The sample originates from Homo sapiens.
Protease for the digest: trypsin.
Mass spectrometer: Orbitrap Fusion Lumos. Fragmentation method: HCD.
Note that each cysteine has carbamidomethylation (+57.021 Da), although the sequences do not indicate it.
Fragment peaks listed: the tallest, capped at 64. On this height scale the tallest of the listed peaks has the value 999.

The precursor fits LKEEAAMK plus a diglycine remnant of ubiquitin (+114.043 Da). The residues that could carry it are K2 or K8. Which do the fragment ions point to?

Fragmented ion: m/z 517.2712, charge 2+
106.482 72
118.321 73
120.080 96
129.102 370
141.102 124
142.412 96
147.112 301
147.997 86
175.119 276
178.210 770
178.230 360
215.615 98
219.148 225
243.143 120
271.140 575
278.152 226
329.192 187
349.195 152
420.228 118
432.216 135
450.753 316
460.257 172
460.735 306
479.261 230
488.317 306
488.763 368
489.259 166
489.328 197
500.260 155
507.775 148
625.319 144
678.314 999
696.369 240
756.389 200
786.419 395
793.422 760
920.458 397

The modification is located at K2, i.e. LK(gg)EEAAMK. Take y(1) at 147.112, y(2) at 278.152 and y(6) at 678.314: this evidence fits K2 and not K8.

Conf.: secure
Peak labels: 129.102 y(1)-H2O, 147.112 y(1), 278.152 y(2), 349.195 y(3), 420.228 y(4), 460.735 y(7)^2, 678.314 y(6), 756.389 b(6), 920.458 y(7)